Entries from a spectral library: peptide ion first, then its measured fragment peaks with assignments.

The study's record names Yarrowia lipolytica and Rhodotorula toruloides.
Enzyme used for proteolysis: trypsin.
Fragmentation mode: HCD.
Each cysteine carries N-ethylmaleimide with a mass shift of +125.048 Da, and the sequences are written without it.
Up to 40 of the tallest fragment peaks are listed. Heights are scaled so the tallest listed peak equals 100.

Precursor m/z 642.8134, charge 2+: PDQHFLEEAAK
<pre>
peak(227.174, 100)
peak(958.494, 99)
peak(807.423, 96) <y7>
peak(178.326, 87)
peak(594.288, 87) <y10^2>
peak(528.259, 83) <y9-NH3^2>
peak(944.482, 82) <y8>
peak(1138.514, 81) <b10>
peak(1057.557, 78)
peak(199.179, 69)
peak(147.111, 68) <y1>
peak(536.771, 59) <y9^2>
peak(1067.475, 59) <b9>
peak(633.813, 57) <prec-H2O^2>
peak(527.767, 56) <y9-H2O^2>
peak(129.101, 48) <y1-H2O>
peak(120.080, 47) <imm(F)>
peak(341.143, 46) <b3>
peak(660.348, 46) <y6>
peak(996.446, 44) <b8>
peak(218.148, 44) <y2>
peak(498.723, 38) <b8^2>
peak(200.139, 37) <y2-H2O>
peak(587.347, 37)
peak(289.185, 34) <y3>
peak(786.445, 33)
peak(625.265, 33) <b5>
peak(529.282, 32)
peak(478.203, 32) <b4>
peak(547.273, 31) <y5>
peak(130.085, 31) <y1-NH3>
peak(1056.503, 28)
peak(634.299, 28) <prec-NH3^2>
peak(213.086, 27) <b2>
peak(185.164, 26)
peak(136.075, 25)
peak(658.391, 23)
peak(534.244, 23) <b9^2>
peak(472.746, 23) <y8^2>
peak(110.070, 23) <imm(H)>
</pre>
Confidence: very strong, 99%

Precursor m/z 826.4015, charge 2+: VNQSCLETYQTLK
<pre>
peak(148.221, 100)
peak(1310.625, 85) <y10>
peak(1223.600, 59) <y9>
peak(811.384, 52)
peak(178.316, 33)
peak(882.451, 33) <y7>
peak(753.410, 31) <y6>
peak(1250.567, 30)
peak(995.543, 27) <y8>
peak(214.118, 24) <b2>
peak(342.175, 22) <b3>
peak(811.723, 22)
peak(710.833, 20) <y11-H2O^2>
peak(1218.653, 20)
peak(148.240, 15)
peak(148.201, 14)
peak(129.102, 14) <y1-H2O>
peak(193.070, 14)
peak(217.022, 14)
peak(110.071, 12)
peak(119.604, 11)
peak(120.080, 11)
peak(113.929, 9)
</pre>
Confidence: very strong, 99%

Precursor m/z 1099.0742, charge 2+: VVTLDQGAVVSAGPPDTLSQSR
<pre>
peak(1215.595, 100) <y12>
peak(1057.525, 91) <y10>
peak(1314.661, 82) <y13>
peak(1000.504, 45) <y9>
peak(1128.564, 38) <y11>
peak(1413.739, 37) <y14>
peak(784.419, 26) <b8>
peak(883.484, 24) <b9>
peak(1541.797, 23) <y16>
peak(766.409, 22) <b8-H2O>
peak(865.482, 15) <b9-H2O>
peak(178.326, 13)
peak(477.244, 11) <y4>
peak(691.375, 10) <y6>
peak(178.310, 10)
peak(171.148, 9) <a2>
peak(1484.773, 8) <y15>
peak(974.365, 8)
peak(1122.619, 8) <b12-H2O>
peak(1197.599, 7) <y12-H2O>
peak(438.234, 7)
peak(982.548, 7) <b10>
peak(568.278, 7)
peak(1094.291, 7)
peak(1232.846, 7)
peak(135.063, 7)
peak(300.191, 7) <b3>
peak(613.781, 6)
peak(608.540, 6)
peak(570.285, 6)
peak(1387.548, 6)
peak(214.831, 5)
peak(166.578, 5)
peak(133.424, 4)
</pre>
Confidence: very strong, 99%

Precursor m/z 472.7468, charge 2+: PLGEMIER
<pre>
peak(734.349, 100) <y6>
peak(847.434, 56) <y7>
peak(183.148, 51) <a2>
peak(846.449, 19)
peak(211.143, 12) <b2>
peak(690.360, 12)
peak(548.285, 12) <y4>
peak(155.080, 11)
peak(175.118, 10) <y1>
peak(789.428, 6)
peak(561.317, 6)
peak(677.329, 5) <y5>
peak(689.357, 4)
peak(254.149, 3)
peak(268.164, 3) <b3>
peak(560.314, 3)
peak(417.246, 3) <y3>
peak(845.445, 3)
peak(397.209, 2) <b4>
peak(178.320, 2)
peak(672.348, 2)
peak(287.134, 2) <y2-NH3>
peak(304.160, 2) <y2>
peak(857.414, 2)
peak(318.112, 2) <internal GEM>
peak(720.355, 2)
peak(716.337, 1) <y6-H2O>
peak(431.197, 1) <internal LGEM>
peak(531.277, 1)
peak(459.265, 1)
peak(127.086, 1)
peak(463.248, 1)
peak(300.154, 1) <internal LGE>
peak(429.212, 1)
peak(196.143, 1)
peak(717.320, 1) <y6-NH3>
peak(383.193, 1)
peak(830.411, 1) <y7-NH3>
</pre>
Confidence: very strong, 99%